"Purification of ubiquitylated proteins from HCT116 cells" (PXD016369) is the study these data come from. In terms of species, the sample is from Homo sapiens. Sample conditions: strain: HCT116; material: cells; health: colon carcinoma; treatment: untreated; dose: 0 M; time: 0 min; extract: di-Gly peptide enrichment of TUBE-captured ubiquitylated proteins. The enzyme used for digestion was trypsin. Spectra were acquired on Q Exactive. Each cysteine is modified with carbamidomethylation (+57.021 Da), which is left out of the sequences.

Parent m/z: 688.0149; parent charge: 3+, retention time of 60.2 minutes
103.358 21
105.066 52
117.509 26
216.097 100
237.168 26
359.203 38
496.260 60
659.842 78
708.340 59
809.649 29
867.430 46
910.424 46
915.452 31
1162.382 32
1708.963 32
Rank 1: SQLANTEPTK(gg)GLPDHPSR
P(correct): 0.90
Alternative assignments: none found
Mods: a diglycine remnant of ubiquitin on K10
Theoretical neutral mass: 2061.0239 Da
Matched intensity: 61%
Bonds covered: 6 of 17
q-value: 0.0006
Observed mass: 2061.023 Da
Stretches of unproven order: S1-Q2, A4-E7, P8-L12, P13-D14, P16-R18
Assigned peaks:
103.358 21 n/a
105.066 52 n/a
117.509 26 n/a
216.097 100 b(2)
237.168 26 n/a
359.203 38 y(3)
496.260 60 y(4)
659.842 78 y(11)²⁺
708.340 59 y(6)
809.649 29 n/a
867.430 46 y(15)²⁺
910.424 46 n/a
915.452 31 y(16)-NH3²⁺
1162.382 32 n/a
1708.963 32 n/a